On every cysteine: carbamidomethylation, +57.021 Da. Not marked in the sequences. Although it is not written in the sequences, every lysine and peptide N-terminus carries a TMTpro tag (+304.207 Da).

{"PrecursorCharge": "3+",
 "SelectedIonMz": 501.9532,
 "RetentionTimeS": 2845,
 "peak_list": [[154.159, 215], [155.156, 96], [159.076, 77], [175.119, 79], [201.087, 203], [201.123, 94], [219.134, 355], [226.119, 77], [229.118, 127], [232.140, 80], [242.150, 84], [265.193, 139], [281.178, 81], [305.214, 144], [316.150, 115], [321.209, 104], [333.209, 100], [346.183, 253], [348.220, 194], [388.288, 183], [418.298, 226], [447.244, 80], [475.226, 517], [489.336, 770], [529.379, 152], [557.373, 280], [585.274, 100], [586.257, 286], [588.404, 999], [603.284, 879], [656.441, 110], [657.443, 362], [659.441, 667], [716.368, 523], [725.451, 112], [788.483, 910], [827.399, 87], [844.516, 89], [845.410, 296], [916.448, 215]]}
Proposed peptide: LAVAELQENGR, 99%
PTMs: only the fixed ones | Calculated mass: 1502.8377 Da | Precursor error: +0.0 ppm | Intensity explained: 70% | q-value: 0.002 | Protein match: Glucose 1,6-bisphosphate synthase (Pgm2l1, Q8CAA7) | Position in protein: 338-348 | Precursor neutral mass: 1502.838 Da | Order taken from the database: none
Peak labels: 175.119 = y1, 232.140 = y2, 346.183 = y3, 475.226 = y4, 603.284 = y5, 716.368 = y6, 845.410 = y7, 916.448 = y8, 418.298 = b1, 489.336 = b2, 588.404 = b3, 659.441 = b4, 788.483 = b5, 585.274 = y5-18, 586.257 = y5-17, 827.399 = y7-18, 201.087 = AE internal, 242.150 = LQ internal, 305.214 = tag ion

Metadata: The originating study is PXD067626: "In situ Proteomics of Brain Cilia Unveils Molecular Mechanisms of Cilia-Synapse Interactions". The sample derives from Mus musculus. Recorded for this sample: extract: streptavidin-enriched biotinylated proteins; fraction: fraction 4. Digestion enzyme: trypsin. Fragmentation used: HCD.